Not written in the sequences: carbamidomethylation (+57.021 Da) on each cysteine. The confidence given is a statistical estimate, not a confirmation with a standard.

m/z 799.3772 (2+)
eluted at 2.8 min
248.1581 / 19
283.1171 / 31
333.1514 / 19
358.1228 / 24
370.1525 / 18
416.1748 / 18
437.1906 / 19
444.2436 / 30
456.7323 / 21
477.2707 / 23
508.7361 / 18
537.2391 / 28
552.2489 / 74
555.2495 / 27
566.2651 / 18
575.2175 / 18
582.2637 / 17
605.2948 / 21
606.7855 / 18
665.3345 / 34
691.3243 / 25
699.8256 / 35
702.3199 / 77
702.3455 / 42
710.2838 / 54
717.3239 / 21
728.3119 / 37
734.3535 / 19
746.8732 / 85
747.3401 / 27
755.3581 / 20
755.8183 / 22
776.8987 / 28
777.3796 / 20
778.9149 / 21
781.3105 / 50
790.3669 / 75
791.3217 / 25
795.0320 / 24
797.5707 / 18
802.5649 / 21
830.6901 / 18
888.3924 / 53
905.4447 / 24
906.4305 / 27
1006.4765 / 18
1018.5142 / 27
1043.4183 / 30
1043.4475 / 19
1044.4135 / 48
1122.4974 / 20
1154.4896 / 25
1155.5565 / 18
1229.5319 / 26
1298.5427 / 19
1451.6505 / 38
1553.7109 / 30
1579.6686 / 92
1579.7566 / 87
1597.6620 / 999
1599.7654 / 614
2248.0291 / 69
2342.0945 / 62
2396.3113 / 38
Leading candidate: AQQDHLNQADASATK - 0.90
Precursor error: -5.9 ppm; Explained intensity: 13%; Source protein: Protein Hook homolog 1 (Hook1, Q8BIL5); Species: Mus musculus; Order not fixed by the main ion series: A1-Q2, Q3-D4, N7-A9, A11-A13
Ions assigned:
248.1581 / 19 (y2)
283.1171 / 31 (?)
333.1514 / 19 (?)
358.1228 / 24 (?)
370.1525 / 18 (?)
416.1748 / 18 (?)
437.1906 / 19 (?)
444.2436 / 30 (?)
456.7323 / 21 (?)
477.2707 / 23 (y5)
508.7361 / 18 (?)
537.2391 / 28 (?)
552.2489 / 74 (b10-H2O 2+)
555.2495 / 27 (?)
566.2651 / 18 (?)
575.2175 / 18 (?)
582.2637 / 17 (?)
605.2948 / 21 (?)
606.7855 / 18 (?)
665.3345 / 34 (?)
691.3243 / 25 (y13-NH3 2+)
699.8256 / 35 (y13 2+)
702.3199 / 77 (?)
702.3455 / 42 (?)
710.2838 / 54 (?)
717.3239 / 21 (b14-H2O 2+)
728.3119 / 37 (?)
734.3535 / 19 (?)
746.8732 / 85 (?)
747.3401 / 27 (?)
755.3581 / 20 (y14-NH3 2+)
755.8183 / 22 (?)
776.8987 / 28 (?)
777.3796 / 20 (?)
778.9149 / 21 (?)
781.3105 / 50 (?)
790.3669 / 75 (prec-H2O 2+)
791.3217 / 25 (?)
795.0320 / 24 (?)
797.5707 / 18 (?)
802.5649 / 21 (?)
830.6901 / 18 (?)
888.3924 / 53 (y9-NH3)
905.4447 / 24 (y9)
906.4305 / 27 (?)
1006.4765 / 18 (b9)
1018.5142 / 27 (y10)
1043.4183 / 30 (?)
1043.4475 / 19 (?)
1044.4135 / 48 (?)
1122.4974 / 20 (?)
1154.4896 / 25 (?)
1155.5565 / 18 (y11)
1229.5319 / 26 (?)
1298.5427 / 19 (?)
1451.6505 / 38 (b14)
1553.7109 / 30 (?)
1579.6686 / 92 (?)
1579.7566 / 87 (?)
1597.6620 / 999 (?)
1599.7654 / 614 (?)
2248.0291 / 69 (?)
2342.0945 / 62 (?)
2396.3113 / 38 (?)

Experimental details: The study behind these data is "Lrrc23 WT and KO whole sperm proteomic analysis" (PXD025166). This sample is of Mus musculus origin. The sample: material: sperm; genotype: wild type; extract: urea lysate, trypsin digest. Protease used: trypsin. Which instrument? timsTOF Pro.